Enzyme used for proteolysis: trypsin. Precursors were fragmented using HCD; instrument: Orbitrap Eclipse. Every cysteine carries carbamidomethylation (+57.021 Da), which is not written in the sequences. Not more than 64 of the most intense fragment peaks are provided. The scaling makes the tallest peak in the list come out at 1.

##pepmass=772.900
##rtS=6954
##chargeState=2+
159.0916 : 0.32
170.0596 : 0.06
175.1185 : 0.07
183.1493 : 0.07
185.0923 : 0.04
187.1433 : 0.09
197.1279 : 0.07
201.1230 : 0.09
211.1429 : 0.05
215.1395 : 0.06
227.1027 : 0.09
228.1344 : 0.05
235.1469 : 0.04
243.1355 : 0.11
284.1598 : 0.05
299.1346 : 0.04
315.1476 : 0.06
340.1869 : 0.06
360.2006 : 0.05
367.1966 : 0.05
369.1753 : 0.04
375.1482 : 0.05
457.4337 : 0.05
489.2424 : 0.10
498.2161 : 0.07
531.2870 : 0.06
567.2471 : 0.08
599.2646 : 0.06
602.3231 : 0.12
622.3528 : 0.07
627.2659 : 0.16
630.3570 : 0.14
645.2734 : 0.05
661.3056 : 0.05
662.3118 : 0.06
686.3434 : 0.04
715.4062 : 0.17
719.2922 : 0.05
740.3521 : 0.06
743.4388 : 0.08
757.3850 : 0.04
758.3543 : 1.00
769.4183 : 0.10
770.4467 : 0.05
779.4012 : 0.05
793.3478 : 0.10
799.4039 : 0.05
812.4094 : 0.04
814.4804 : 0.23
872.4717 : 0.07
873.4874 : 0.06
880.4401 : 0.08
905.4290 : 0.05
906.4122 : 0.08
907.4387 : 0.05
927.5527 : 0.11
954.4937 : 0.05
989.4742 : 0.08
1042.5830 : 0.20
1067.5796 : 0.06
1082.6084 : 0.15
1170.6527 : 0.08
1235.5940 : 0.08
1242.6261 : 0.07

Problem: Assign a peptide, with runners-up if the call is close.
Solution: MGWQDIVLLEQGR (prob. 0.90)

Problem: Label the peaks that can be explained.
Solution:
159.0916	imm W
814.4804	y(7)
1042.5830	y(9)
715.4062	y(6)
602.3231	y(5)
927.5527	y(8)
489.2424	y(4)
1170.6527	y(10)
175.1185	y(1)
360.2006	y(3)
375.1482	b(3)